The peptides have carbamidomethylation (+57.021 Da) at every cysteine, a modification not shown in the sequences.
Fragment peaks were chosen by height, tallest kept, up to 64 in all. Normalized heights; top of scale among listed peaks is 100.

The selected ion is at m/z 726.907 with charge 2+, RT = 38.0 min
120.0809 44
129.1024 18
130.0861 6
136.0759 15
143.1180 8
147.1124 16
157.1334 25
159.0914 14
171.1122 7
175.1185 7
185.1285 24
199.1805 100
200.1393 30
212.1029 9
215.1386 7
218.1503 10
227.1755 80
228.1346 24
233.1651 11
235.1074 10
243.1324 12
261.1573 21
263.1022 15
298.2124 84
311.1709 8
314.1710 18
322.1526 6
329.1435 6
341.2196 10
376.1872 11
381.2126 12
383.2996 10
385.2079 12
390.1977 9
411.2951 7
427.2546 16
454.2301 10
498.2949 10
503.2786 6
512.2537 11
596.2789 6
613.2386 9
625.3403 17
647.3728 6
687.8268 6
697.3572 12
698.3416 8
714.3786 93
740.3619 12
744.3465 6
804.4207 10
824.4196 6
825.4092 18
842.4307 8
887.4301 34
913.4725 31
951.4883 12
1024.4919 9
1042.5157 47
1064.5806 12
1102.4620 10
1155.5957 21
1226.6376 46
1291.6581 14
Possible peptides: {"IIAIEAQPNLENK": "99%"}
Modified residues: none
Calculated monoisotopic mass: 1451.7984 Da
Share of listed intensity explained: 69%
Backbone bonds with an ion: 10 of 12
Stretches of unproven order: P8-N9
Peak annotations:
120.0809 44 ?
129.1024 18 y1-H2O+
130.0861 6 y1-NH3+
136.0759 15 ?
143.1180 8 ?
147.1124 16 y1+
157.1334 25 internal-IA-CO
159.0914 14 ?
171.1122 7 ?
175.1185 7 ?
185.1285 24 internal-IA
199.1805 100 a2+
200.1393 30 internal-NL-CO
212.1029 9 internal-PN
215.1386 7 internal-IE-CO
218.1503 10 ?
227.1755 80 b2+
228.1346 24 internal-NL
233.1651 11 ?
235.1074 10 ?
243.1324 12 internal-IE
261.1573 21 y2+
263.1022 15 ?
298.2124 84 b3+
311.1709 8 ?
314.1710 18 internal-AIE
322.1526 6 ?
329.1435 6 internal-EAQ
341.2196 10 ?
376.1872 11 ?
381.2126 12 ?
383.2996 10 a4+
385.2079 12 internal-AIEA
390.1977 9 y3+
411.2951 7 b4+
427.2546 16 internal-IAIE
454.2301 10 internal-PNLE
498.2949 10 ?
503.2786 6 y4+
512.2537 11 ?
596.2789 6 ?
613.2386 9 ?
625.3403 17 ?
647.3728 6 ?
687.8268 6 ?
697.3572 12 y6-NH3+
698.3416 8 ?
714.3786 93 y6+
740.3619 12 ?
744.3465 6 ?
804.4207 10 ?
824.4196 6 y7-H2O+
825.4092 18 y7-NH3+
842.4307 8 y7+
887.4301 34 ?
913.4725 31 y8+
951.4883 12 ?
1024.4919 9 ?
1042.5157 47 y9+
1064.5806 12 ?
1102.4620 10 ?
1155.5957 21 y10+
1226.6376 46 y11+
1291.6581 14 ?

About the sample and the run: Sample species: Psylliodes chrysocephalus. The sample: material: whole body, adult females (pool of 4). Digested with trypsin. Run on Q Exactive, fragmented with HCD.